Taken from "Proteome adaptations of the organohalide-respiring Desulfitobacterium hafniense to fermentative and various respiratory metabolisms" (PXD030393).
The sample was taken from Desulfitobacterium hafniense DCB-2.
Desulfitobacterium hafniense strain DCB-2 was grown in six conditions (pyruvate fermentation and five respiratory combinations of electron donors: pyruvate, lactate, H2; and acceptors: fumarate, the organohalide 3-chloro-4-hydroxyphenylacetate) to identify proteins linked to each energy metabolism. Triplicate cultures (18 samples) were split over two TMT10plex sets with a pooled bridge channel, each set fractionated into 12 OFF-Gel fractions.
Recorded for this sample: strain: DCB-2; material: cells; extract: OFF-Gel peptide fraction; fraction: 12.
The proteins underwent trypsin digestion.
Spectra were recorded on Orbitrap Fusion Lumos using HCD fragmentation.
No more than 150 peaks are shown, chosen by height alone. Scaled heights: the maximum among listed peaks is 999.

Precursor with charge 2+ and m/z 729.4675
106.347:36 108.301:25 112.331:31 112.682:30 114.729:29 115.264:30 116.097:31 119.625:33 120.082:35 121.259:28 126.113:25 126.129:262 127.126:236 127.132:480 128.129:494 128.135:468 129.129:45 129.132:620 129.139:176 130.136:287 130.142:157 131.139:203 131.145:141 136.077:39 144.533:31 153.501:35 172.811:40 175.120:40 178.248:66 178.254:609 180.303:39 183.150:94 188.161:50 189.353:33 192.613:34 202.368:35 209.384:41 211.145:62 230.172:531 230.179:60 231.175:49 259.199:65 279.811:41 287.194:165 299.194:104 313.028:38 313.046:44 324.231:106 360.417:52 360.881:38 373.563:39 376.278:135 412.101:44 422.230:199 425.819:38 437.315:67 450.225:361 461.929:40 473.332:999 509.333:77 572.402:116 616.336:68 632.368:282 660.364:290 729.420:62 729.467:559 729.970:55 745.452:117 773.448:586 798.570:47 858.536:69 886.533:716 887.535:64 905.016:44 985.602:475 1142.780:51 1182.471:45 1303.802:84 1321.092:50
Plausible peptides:
- [TMT6plex]-GM[Dioxidation]PILLVPK[TMT6plex]	90%
Elemental formula: C62[13C]8H122N12[15N]2O16S | Calculated monoisotopic mass: 1456.9093 Da | Mass error: +7.6 ppm | Share of listed intensity explained: 80% | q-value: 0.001 | From protein: Ig domain protein (Dhaf_4481, B8FWI4) | Residues: 178-186 | Observed mass: 1456.920 Da
Peaks accounted for: 376.278 [y1], 473.332 [y2], 572.402 [y3], 798.570 [y5], 287.194 [b1], 450.225 [b2], 660.364 [b4], 773.448 [b5], 886.533 [b6], 985.602 [b7], 259.199 [a1], 422.230 [a2], 632.368 [a4], 745.452 [a5], 858.536 [a6], 729.467 [parent(2+)], 183.150 [internal-PI-CO], 211.145 [internal-PI], 324.231 [internal-PIL], 437.315 [internal-PILL], 230.172 [tag ion], 126.129 [reporter ion], 127.126 [reporter ion], 127.132 [reporter ion], 128.129 [reporter ion], 128.135 [reporter ion], 129.129 [reporter ion], 129.132 [reporter ion], 129.139 [reporter ion], 130.136 [reporter ion], 130.142 [reporter ion], 131.139 [reporter ion], 131.145 [reporter ion], 231.175 [tag ion+i], 729.970 [parent(2+)+i], 887.535 [b6+i]